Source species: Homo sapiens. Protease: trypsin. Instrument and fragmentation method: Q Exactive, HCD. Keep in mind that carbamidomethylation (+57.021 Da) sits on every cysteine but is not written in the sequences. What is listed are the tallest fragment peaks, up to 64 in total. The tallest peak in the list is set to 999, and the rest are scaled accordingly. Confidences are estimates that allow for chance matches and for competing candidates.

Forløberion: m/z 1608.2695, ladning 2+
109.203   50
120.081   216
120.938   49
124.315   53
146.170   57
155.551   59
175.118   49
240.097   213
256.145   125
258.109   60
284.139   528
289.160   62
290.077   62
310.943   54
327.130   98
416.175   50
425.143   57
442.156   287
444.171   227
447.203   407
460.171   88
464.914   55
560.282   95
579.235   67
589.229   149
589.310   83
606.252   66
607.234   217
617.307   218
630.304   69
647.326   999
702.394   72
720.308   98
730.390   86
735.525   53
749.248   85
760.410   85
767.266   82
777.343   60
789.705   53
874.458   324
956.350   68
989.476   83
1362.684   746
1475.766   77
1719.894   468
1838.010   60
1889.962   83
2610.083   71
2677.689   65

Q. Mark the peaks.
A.
y1+ +R	175.118
y2+ +N	289.160
y5+ +PNF	647.326
y6+ +L	760.410
y7+ +N	874.458
y8+ +D	989.476
y11+ +PYL	1362.684
y12+ +I	1475.766
y14+ +PF	1719.894
y16+ +GL	1889.962
b2+ +EQ	258.109
b4+ +SD	460.171
b5+ +F	607.234
b6+ +C	767.266
y5-NH3+	630.304
b2-H2O+	240.097
b3-H2O+	327.130
b4-H2O+	442.156
b5-H2O+	589.229
b6-H2O+	749.248
int. PW-CO	256.145
int. PW	284.139
int. CPW	444.171
int. PWY	447.203
int. PWYI	560.282
int. PWYIG	617.307
int. PWYIGL	730.390
F immonium	120.081

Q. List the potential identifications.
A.
#1 EQSDFCPWYIGLPFIPYLDNLPNFNR (99%)